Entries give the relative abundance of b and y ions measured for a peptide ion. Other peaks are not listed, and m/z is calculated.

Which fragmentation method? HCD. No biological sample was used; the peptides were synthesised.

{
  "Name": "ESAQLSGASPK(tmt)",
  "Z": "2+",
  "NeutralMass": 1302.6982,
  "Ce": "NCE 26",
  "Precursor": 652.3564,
  "Mz": [1016.594,888.535,831.384,775.451,744.352,688.419,673.315,631.398,616.294,560.361,544.319,529.262,508.801,473.328,444.771,416.178,376.276,288.119,217.082],
  "RelativeIntensity": [0.02,0.31,0.09,1.00,0.09,0.60,0.03,0.17,0.09,0.51,0.04,0.20,0.06,0.70,0.05,0.18,0.05,0.02,0.02],
  "annotation": ["y8+","y7+","b9+","y6+","b8+","y5+","b7+","y4+","b6+","y3+","y9++","b5+","y8++","y2+","y7++","b4+","y1+","b3+","b2+"]
}

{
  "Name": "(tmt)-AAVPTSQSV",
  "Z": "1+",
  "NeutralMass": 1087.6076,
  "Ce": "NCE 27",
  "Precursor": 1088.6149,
  "Mz": [971.536,884.504,788.415,756.445,717.378,669.413,618.309,568.366,471.313,420.209,372.244,301.207],
  "RelativeIntensity": [0.07,0.12,0.01,0.07,0.04,0.08,0.36,0.02,1.00,0.01,0.19,0.05],
  "annotation": ["b8+","b7+","y8+","b6+","y7+","b5+","y6+","b4+","b3+","y4+","b2+","b1+"]
}

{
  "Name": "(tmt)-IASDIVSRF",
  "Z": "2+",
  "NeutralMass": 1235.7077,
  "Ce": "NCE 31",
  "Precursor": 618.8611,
  "Mz": [915.535,894.468,828.503,823.431,736.399,729.434,621.372,616.350,536.322,508.288,501.323,414.291,409.219,343.254,322.187,166.086],
  "RelativeIntensity": [0.10,0.43,0.25,0.12,0.04,0.36,0.81,1.00,0.43,0.02,0.03,0.08,0.02,0.20,0.02,0.03],
  "annotation": ["b7+","y8+","b6+","y7+","y6+","b5+","y5+","b4+","b8++","y4+","b3+","b2+","y3+","b1+","y2+","y1+"]
}

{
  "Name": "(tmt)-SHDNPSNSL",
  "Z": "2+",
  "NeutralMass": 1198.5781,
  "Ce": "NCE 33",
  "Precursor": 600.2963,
  "Mz": [981.459,867.416,683.331,569.288,534.749,517.262,491.233,454.261,434.212,420.209,390.696,342.169,333.177,219.134,110.071],
  "RelativeIntensity": [0.11,0.16,1.00,0.42,0.44,0.20,0.28,0.09,0.30,0.15,0.32,0.68,0.07,0.13,0.14],
  "annotation": ["b7+","b6+","b4+","b3+","b8++","y5+","b7++","b2+","b6++","y4+","b5++","b4++","y3+","y2+","imm H"]
}

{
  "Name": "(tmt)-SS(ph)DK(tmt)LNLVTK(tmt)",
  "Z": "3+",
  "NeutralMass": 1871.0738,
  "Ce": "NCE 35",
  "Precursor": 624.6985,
  "Mz": [916.603,803.519,698.386,694.948,689.476,648.852,637.434,599.228,576.392,535.288,484.201,478.746,477.323,376.276,317.202],
  "RelativeIntensity": [0.10,0.24,0.10,0.34,0.23,0.17,1.00,0.27,0.49,0.22,0.08,0.17,0.70,0.47,0.15],
  "annotation": ["y6+","y5+","b8++","y8++","y4+","b7++","y7++","b3+","y3+","b5++","b2+","b4++","y2+","y1+","b1+"]
}

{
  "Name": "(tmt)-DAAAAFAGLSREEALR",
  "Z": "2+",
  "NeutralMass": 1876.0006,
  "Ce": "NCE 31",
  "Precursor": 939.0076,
  "Mz": [766.913,488.283,359.240,345.197,175.119],
  "RelativeIntensity": [1.00,0.14,0.14,0.14,0.43],
  "annotation": ["y15++","y4+","y3+","b1+","y1+"]
}

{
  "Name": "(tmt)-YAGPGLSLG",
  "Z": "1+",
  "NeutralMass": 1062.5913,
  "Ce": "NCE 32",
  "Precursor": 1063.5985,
  "Mz": [988.567,875.482,788.450,675.366,671.372,618.345,600.335,543.314,521.292,464.271,393.234],
  "RelativeIntensity": [0.05,0.23,0.36,0.40,0.09,0.04,0.12,0.21,0.75,1.00,0.81],
  "annotation": ["b8+","b7+","b6+","b5+","y8+","b4+","y7+","y6+","b3+","b2+","b1+"]
}

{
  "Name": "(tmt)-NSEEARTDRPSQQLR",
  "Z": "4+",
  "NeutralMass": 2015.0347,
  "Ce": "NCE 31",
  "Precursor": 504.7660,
  "Mz": [728.405,689.330,576.954,566.775,560.288,550.794,500.270,486.259,443.244,442.757,431.245,430.220,175.119],
  "RelativeIntensity": [0.08,0.50,0.08,0.17,0.25,0.08,0.17,0.17,1.00,0.17,0.08,0.17,0.25],
  "annotation": ["y6+","b4+","b13+++","b8++","b3+","y9++","y8++","y12+++","y11+++","y7++","b2+","b9+++","y1+"]
}

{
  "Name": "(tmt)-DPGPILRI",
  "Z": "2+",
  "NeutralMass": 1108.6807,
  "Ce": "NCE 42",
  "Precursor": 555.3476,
  "Mz": [822.492,765.498,709.408,668.445,611.424,596.324,489.800,442.250,401.287,345.197,288.203,132.102],
  "RelativeIntensity": [0.03,0.53,0.14,0.02,0.02,0.03,0.03,0.02,0.02,1.00,0.05,0.01],
  "annotation": ["b6+","y7+","b5+","y6+","y5+","b4+","b7++","b2+","y3+","b1+","y2+","y1+"]
}

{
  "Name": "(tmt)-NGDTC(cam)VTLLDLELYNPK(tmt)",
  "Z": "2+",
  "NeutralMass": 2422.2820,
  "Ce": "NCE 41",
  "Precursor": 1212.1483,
  "Mz": [1318.651,1203.624,1090.540,977.456,876.408,863.519,777.340,617.309,587.371,516.262,473.328,401.235,376.276,344.213],
  "RelativeIntensity": [0.20,0.06,0.12,0.31,0.31,0.03,0.50,0.20,0.10,0.70,1.00,0.08,0.53,0.21],
  "annotation": ["b10+","b9+","b8+","b7+","b6+","y5+","b5+","b4+","y3+","b3+","y2+","b2+","y1+","b1+"]
}

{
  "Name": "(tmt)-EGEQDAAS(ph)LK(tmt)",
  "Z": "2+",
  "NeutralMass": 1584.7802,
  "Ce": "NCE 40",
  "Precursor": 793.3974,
  "Mz": [930.437,859.399,788.362,673.335,545.277,489.360,416.234,376.276,359.213],
  "RelativeIntensity": [0.17,0.30,1.00,0.19,0.42,0.30,0.18,0.64,0.43],
  "annotation": ["b7+","b6+","b5+","b4+","b3+","y2+","b2+","y1+","b1+"]
}

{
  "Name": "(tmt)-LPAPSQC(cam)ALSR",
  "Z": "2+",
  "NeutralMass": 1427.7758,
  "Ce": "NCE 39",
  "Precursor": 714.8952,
  "Mz": [1086.536,1054.555,989.483,983.518,918.446,823.488,821.393,734.361,695.429,606.303,543.772,511.344,495.245,459.727,446.272,440.307,375.235,343.254,262.151,175.119],
  "RelativeIntensity": [1.00,0.03,0.08,0.01,0.25,0.07,0.08,0.04,0.05,0.07,0.02,0.28,0.02,0.15,0.06,0.06,0.03,0.91,0.04,0.30],
  "annotation": ["y10+","b8+","y9+","b7+","y8+","b6+","y7+","y6+","b5+","y5+","y10++","b3+","y9++","y8++","y4+","b2+","y3+","b1+","y2+","y1+"]
}